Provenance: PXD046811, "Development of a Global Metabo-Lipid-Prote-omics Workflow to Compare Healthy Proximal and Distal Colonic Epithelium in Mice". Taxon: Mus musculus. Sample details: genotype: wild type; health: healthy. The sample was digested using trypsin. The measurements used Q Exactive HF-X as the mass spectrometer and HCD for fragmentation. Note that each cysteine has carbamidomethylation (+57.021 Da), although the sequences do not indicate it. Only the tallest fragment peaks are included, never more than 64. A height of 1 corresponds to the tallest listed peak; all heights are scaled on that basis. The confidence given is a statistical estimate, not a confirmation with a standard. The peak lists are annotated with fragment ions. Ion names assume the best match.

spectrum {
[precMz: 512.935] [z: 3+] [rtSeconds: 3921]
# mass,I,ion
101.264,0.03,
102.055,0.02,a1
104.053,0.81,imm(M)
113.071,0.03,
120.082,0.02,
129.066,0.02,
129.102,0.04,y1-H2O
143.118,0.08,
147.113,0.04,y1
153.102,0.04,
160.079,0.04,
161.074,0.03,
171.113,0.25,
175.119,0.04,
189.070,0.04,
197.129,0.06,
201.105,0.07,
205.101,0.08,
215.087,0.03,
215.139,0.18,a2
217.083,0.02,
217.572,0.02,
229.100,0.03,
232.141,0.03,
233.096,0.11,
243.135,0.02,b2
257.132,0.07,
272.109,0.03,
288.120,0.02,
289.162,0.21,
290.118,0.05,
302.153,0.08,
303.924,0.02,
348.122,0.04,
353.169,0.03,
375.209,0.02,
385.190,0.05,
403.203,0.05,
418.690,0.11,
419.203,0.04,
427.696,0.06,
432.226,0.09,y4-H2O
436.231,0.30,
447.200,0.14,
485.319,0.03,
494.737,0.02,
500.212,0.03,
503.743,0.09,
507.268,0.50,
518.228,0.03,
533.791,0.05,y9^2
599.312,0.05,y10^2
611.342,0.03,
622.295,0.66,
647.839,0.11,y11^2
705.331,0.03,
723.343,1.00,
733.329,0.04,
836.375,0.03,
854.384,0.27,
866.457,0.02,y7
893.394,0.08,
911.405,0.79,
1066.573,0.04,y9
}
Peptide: EIPMTVYRPAMTK
Confidence in the match: good
Modified residues: none
Monoisotopic mass: 1535.7840 Da
Explained intensity: 20%
Bond coverage: 5 of 12
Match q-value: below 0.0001
Neutral mass: 1535.783 Da
Order taken from the database: E1-I2, T5-V6, Y7-T12
Another precursor seems to contribute: LGMTDAFGGR [z=2] - b2 171.11, y1 175.12, y2 232.14, y3 289.16, b3 302.15, b4 403.20, y4 436.23, y5 507.27, b5 518.23, y6 622.30, y7 723.34, y8 854.38, y9 911.41